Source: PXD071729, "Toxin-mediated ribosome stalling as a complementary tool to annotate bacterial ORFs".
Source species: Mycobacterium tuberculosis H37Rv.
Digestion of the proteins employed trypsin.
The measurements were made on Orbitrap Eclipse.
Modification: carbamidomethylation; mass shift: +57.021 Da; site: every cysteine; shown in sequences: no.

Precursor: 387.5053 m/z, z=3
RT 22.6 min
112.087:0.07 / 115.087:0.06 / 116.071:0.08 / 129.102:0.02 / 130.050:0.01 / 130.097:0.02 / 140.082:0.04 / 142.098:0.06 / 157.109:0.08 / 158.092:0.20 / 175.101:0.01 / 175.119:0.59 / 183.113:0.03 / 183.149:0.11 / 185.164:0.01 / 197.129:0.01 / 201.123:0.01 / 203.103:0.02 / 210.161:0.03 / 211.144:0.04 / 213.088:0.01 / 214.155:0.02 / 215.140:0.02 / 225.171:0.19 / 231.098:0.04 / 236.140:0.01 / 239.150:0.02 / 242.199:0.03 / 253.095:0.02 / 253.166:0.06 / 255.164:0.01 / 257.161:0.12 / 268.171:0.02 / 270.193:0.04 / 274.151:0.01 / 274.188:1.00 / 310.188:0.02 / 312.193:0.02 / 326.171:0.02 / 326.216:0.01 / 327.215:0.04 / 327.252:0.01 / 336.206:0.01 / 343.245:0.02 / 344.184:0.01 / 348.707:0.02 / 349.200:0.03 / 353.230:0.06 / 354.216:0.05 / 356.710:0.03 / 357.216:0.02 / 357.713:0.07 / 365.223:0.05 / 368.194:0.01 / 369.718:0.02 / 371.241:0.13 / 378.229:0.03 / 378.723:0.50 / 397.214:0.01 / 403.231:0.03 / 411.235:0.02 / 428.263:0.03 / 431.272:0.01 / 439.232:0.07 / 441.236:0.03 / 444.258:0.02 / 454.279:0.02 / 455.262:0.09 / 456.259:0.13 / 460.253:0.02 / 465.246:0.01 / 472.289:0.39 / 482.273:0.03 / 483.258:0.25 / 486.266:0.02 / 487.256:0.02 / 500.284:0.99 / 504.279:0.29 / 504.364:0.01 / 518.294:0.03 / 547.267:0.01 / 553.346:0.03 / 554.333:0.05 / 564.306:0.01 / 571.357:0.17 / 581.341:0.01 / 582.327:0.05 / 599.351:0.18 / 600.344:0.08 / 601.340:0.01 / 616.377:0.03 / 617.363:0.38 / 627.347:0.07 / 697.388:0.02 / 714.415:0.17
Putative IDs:
#1 DHQESLM[Oxidation]ER 0.55
Labelled peaks: 112.087 = immonium R-17, 157.109 = y1-18, 158.092 = y1-17, 175.119 = y1, 253.095 = b2, 500.284 = y4-64